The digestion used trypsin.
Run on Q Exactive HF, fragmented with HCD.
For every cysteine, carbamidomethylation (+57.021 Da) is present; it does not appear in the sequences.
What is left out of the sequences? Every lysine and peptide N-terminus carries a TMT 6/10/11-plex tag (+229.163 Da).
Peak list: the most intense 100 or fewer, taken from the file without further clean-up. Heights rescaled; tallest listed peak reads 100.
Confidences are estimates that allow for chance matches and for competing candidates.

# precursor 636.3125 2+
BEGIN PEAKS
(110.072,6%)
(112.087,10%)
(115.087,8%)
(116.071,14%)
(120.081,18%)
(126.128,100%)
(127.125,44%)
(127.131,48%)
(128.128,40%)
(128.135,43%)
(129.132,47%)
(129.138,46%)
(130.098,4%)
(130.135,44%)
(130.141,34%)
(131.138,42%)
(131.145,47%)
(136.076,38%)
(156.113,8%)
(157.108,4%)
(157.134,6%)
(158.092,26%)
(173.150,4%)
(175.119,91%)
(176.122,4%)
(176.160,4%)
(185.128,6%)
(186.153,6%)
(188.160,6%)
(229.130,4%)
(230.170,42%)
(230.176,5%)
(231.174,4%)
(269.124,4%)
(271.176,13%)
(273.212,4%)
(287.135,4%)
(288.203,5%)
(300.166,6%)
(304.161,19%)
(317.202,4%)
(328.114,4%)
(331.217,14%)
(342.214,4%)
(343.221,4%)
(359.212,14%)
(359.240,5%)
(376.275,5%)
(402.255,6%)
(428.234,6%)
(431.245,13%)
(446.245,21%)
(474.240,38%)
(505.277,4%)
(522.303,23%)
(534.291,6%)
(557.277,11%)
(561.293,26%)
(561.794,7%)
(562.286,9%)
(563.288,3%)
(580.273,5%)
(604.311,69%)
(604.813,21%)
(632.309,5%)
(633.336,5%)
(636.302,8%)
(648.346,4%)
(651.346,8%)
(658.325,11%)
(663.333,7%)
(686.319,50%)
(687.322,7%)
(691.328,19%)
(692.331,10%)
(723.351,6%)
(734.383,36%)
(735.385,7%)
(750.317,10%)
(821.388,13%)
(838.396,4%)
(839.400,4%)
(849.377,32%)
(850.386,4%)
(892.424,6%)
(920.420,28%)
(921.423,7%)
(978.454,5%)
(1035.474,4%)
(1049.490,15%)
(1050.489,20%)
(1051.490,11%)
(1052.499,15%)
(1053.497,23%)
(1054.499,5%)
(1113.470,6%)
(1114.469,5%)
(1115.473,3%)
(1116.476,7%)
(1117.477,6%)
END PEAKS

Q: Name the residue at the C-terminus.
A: R, that is, arginine.

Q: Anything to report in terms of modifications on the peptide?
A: Yes, the peptide carries oxidation on M3.

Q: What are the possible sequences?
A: EDM(+15.99)EYALR
Confidence: firm, 99%
Other contenders: none close

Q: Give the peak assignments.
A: 112.087 -> R-NH3 immonium | 126.128 -> reporter ion | 127.125 -> reporter ion | 127.131 -> reporter ion | 128.128 -> reporter ion | 128.135 -> reporter ion | 129.132 -> reporter ion | 129.138 -> reporter ion | 130.135 -> reporter ion | 130.141 -> reporter ion | 131.138 -> reporter ion | 131.145 -> reporter ion | 136.076 -> Y immonium | 157.108 -> y1-H2O | 158.092 -> y1-NH3 | 175.119 -> y1 | 176.122 -> y1+i | 230.170 -> tag ion | 231.174 -> tag ion+i | 271.176 -> y2-NH3 | 288.203 -> y2 | 331.217 -> a1 | 342.214 -> y3-NH3 | 359.212 -> b1 | 359.240 -> y3 | 446.245 -> a2 | 474.240 -> b2 | 505.277 -> y4-NH3 | 522.303 -> y4 | 557.277 -> b3-CH4SO | 604.311 -> precursor-CH4SO²⁺ | 604.813 -> precursor-CH4SO²⁺+i | 633.336 -> y5-H2O | 651.346 -> y5 | 686.319 -> b4-CH4SO | 687.322 -> b4-CH4SO+i | 734.383 -> y6-CH4SO | 735.385 -> y6-CH4SO+i | 750.317 -> b4 | 849.377 -> b5-CH4SO | 850.386 -> b5-CH4SO+i | 920.420 -> b6-CH4SO | 921.423 -> b6-CH4SO+i

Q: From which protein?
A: Serine/arginine-rich splicing factor 9 (SRSF9, Q13242), residues 156 to 163.